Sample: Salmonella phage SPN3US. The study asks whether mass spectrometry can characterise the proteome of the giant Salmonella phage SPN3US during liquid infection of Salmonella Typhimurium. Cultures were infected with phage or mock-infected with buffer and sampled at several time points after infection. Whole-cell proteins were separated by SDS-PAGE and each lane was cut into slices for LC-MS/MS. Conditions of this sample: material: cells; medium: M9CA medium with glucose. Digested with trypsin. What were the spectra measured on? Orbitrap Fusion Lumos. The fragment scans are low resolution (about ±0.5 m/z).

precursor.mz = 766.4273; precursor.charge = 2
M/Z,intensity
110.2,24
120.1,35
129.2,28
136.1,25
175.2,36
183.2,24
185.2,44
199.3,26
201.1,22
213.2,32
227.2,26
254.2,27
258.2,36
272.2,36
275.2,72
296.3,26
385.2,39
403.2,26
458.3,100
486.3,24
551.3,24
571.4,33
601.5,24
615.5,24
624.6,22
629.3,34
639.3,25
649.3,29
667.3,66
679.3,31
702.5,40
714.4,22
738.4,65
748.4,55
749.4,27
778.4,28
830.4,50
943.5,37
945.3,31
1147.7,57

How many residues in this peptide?
The peptide is 13 residues long.

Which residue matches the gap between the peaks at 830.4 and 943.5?
The two peaks differ by 113.1; this matches leucine or isoleucine (L/I), residue mass 113.1.

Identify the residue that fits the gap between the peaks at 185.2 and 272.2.
The gap equals 87.0 and corresponds to serine (S), which has a residue mass of 87.0.

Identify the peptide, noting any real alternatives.
1. LASLGFIQMIPWR 99%

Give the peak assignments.
175.2 [y1]; 458.3 [y3]; 571.4 [y4]; 830.4 [y6]; 943.5 [y7]; 1147.7 [y9]; 185.2 [b2]; 272.2 [b3]; 385.2 [b4]; 254.2 [b3-H2O]; 702.5 [y5 or b7]; 120.1 [immonium F]

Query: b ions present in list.
b2, b3 and b4.

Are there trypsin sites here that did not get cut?
No, none.

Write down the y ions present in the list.
y1, y3, y4, y6, y7 and y9.

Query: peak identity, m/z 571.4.
m/z: 571.4 | Ion: y4 | Description: the last 4 residues (IPWR), charge 1+